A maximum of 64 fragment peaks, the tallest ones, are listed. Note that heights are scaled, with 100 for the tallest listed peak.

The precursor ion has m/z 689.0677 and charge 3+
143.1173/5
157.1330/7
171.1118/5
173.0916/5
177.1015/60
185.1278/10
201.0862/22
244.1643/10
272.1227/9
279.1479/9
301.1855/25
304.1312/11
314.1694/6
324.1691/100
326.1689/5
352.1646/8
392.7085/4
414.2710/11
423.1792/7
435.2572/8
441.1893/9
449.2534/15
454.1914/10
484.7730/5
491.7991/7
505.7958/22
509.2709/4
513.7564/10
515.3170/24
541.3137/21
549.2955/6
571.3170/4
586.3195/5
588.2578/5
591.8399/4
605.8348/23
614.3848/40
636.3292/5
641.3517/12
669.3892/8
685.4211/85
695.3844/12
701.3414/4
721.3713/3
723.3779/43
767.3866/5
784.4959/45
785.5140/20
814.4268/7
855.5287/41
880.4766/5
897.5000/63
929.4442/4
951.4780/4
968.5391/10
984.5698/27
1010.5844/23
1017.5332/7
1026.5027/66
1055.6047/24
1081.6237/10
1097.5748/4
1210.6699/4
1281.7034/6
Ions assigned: y2 +PK (244.1643) | y3 +G (301.1855) | y4 +L (414.2710) | y5 +T (515.3170) | y6 +V (614.3848) | y7 +A (685.4211) | y8 +V (784.4959) | y9 +A (855.5287) | y10 +E (984.5698) | y11 +A (1055.6047) | b2 +AL (185.1278) | b3 +E (314.1694) | b6 +K[+57.0215]GI (669.3892) | b7²⁺ +D (392.7085) | b8 +I (897.5000) | b8²⁺ (449.2534) | b9 +L (1010.5844) | b9²⁺ (505.7958) | b10 +A (1081.6237) | b10²⁺ (541.3137) | b11 +E (1210.6699) | b11²⁺ (605.8348) | b12 +A (1281.7034) | b12²⁺ (641.3517) | b7-NH3 (767.3866) | b8-NH3 (880.4766) | a2 (157.1330) | int. GI-CO (143.1173) | int. GI (171.1118) | int. AE-CO (173.0916) | int. AE (201.0862) | int. AEA (272.1227)
Peptide matches:
1) ALEK[+57.0215]GIDILAEAVAVTLGPK, favoured, 70%
2) anything else, outside chance, 30%
Observed mass: 2064.181 Da

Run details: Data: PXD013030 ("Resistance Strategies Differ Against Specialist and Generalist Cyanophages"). Conditions of this sample: organism: Synechococcus; treatment: cyanophage infection. The proteins underwent trypsin digestion. Mass spectrometer Q Exactive, fragmentation HCD.